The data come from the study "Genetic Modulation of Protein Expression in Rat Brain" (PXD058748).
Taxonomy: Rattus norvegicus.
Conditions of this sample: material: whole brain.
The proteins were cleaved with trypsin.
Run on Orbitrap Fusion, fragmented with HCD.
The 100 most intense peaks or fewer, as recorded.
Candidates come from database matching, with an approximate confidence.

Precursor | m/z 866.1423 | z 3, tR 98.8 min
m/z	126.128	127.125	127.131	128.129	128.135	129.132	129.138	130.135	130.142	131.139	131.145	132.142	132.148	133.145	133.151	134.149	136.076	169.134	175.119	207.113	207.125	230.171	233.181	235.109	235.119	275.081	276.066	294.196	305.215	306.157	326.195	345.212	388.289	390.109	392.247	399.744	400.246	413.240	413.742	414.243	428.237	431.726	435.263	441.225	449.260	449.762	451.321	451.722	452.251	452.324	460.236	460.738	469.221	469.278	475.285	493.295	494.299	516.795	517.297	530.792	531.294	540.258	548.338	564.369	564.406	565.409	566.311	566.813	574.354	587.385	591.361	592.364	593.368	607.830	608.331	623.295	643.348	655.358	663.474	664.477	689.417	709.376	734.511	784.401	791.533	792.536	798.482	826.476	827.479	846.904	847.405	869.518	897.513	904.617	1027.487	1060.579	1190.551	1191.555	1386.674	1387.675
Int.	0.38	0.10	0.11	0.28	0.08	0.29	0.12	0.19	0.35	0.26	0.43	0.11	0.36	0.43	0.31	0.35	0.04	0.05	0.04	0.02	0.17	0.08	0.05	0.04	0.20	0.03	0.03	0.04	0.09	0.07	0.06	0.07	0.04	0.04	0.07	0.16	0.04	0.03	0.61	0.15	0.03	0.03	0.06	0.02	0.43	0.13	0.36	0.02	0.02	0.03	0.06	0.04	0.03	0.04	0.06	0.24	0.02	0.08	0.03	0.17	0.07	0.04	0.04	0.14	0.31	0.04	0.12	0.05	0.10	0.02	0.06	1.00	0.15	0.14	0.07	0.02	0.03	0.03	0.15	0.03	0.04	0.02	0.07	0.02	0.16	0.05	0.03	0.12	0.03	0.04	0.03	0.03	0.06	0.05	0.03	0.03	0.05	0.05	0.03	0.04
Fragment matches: b(3) = 592.364, b(5)++ = 413.742, reporter ion = 131.145, b(6)++ = 449.260, reporter ion = 133.145, reporter ion = 126.128, reporter ion = 132.148, y(1) = 451.321, reporter ion = 130.142, reporter ion = 134.149, reporter ion = 133.151, y(2) = 564.406, reporter ion = 129.132, reporter ion = 128.129, reporter ion = 131.139, b(2) = 493.295, internal-PH = 235.119, reporter ion = 130.135, internal-PH-CO = 207.125, b(7)++ = 530.792, y(5) = 791.533, b(3) M+1 = 593.368, b(5)++ M+1 = 414.243, y(3) = 663.474, b(9)-H2O++ = 607.830, a(3) = 564.369, b(6)++ M+1 = 449.762, b(5) = 826.476, reporter ion = 129.138, b(8)++ = 566.311, reporter ion = 132.142, reporter ion = 127.131, b(3)-H2O = 574.354, reporter ion = 127.125, tag ion = 305.215, reporter ion = 128.135, b(9)-H2O++ M+1 = 608.331, b(7)++ M+1 = 531.294, b(1) = 392.247, internal-PHA = 306.157, y(4) = 734.511, b(6) = 897.513, b(2)-H2O = 475.285, b(8)++ M+1 = 566.813, y(6) = 904.617, y(5) M+1 = 792.536, b(13)++ = 846.904, y(2) M+1 = 565.409, imm. Y = 136.076, b(4) = 689.417, internal-AY = 235.109, internal-PHAYA = 540.258, internal-NC[Carbamidomethyl]D = 390.109, y(1) M+1 = 452.324, b(5) M+1 = 827.479, internal-PHAY = 469.221, internal-C[Carbamidomethyl]D = 276.066, a(5) = 798.482, b(7) = 1060.579, b(13)++ M+1 = 847.405, a(6) = 869.518, b(10)-H2O++ = 643.348, y(3) M+1 = 664.477, internal-NC[Carbamidomethyl] = 275.081, internal-AY-CO = 207.113, b(2) M+1 = 494.299, b(11)++ = 709.376
First choice: [TMTpro]-STVPHAYATANC[Carbamidomethyl]DLGAVLK[TMTpro]
ID confidence: near certain
Precursor error: +2.9 ppm | Share of listed intensity explained: 88% | Backbone bonds with an ion: 15 of 18 | Order not fixed by the main ion series: T9-N11, C12-D13